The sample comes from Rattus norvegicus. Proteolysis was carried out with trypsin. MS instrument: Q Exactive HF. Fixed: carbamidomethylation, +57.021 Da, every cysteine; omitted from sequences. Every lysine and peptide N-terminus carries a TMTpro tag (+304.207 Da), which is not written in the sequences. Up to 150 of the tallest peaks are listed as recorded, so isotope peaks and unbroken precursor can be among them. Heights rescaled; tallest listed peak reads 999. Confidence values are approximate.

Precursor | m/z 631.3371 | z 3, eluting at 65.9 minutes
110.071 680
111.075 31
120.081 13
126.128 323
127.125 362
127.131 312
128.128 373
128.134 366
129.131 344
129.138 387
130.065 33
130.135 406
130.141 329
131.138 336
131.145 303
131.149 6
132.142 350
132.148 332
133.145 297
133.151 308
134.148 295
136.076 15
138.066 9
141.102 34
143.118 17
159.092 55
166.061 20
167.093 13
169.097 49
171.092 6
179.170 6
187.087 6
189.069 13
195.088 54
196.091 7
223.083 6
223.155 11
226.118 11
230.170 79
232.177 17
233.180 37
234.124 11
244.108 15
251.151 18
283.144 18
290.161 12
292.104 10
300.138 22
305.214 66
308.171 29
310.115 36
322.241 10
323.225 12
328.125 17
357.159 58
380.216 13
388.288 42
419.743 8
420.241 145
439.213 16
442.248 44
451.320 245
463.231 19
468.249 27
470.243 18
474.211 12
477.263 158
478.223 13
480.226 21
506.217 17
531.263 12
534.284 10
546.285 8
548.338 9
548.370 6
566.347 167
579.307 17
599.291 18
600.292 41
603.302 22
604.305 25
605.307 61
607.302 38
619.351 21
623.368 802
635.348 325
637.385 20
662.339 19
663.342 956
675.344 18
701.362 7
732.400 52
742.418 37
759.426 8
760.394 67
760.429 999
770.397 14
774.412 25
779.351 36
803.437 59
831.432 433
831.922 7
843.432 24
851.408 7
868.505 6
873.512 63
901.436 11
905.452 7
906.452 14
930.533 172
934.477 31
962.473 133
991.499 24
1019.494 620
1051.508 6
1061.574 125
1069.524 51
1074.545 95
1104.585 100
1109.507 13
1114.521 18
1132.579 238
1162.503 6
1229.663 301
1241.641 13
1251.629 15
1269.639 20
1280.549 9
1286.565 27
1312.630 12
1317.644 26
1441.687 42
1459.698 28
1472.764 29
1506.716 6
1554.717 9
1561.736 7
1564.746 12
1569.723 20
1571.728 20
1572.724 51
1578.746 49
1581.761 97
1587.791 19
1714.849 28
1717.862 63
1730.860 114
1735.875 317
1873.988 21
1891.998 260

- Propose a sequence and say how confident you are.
  DGWPAMGIHGDK
Estimated confidence: 99%
Runners-up: none

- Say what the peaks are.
  110.07: imm. H; 111.08: imm. H isotope; 126.13: reporter ion; 127.13: reporter ion; 127.13: reporter ion; 128.13: reporter ion; 128.13: reporter ion; 129.13: reporter ion; 129.14: reporter ion; 130.14: reporter ion; 130.14: reporter ion; 131.14: reporter ion; 131.15: reporter ion; 131.15: reporter ion; 132.14: reporter ion; 132.15: reporter ion; 133.15: reporter ion; 133.15: reporter ion; 134.15: reporter ion; 141.10: PA-CO internal; 159.09: imm. W; 167.09: HG-CO internal; 169.10: PA internal; 189.07: MG internal; 195.09: HG internal; 196.09: HG internal isotope; 223.16: IH-CO internal; 244.11: GW internal; 251.15: IH internal; 300.14: PAM internal; 305.21: intact tag; 308.17: GIH internal; 310.12: HGD internal; 357.16: PAMG internal; 420.24: b1+; 439.21: MGIH internal; 451.32: y1+; 470.24: PAMGI internal; 477.26: b2+; 548.34: y2-H2O+; 566.35: y2+; 607.30: PAMGIH internal; 623.37: y3+; 635.35: a3+; 663.34: b3+; 732.40: a4+; 742.42: y4-H2O+; 760.39: b4+; 760.43: y4+; 803.44: a5+; 831.43: b5+; 873.51: y5+; 930.53: y6+; 934.48: a6+; 962.47: b6+; 991.50: a7+; 1019.49: b7+; 1061.57: y7+; 1104.59: a8+; 1132.58: b8+; 1229.66: y9+; 1241.64: a9+; 1251.63: b9-H2O+; 1269.64: b9+; 1441.69: b11+; 1472.76: y11+; 1892.00: parent+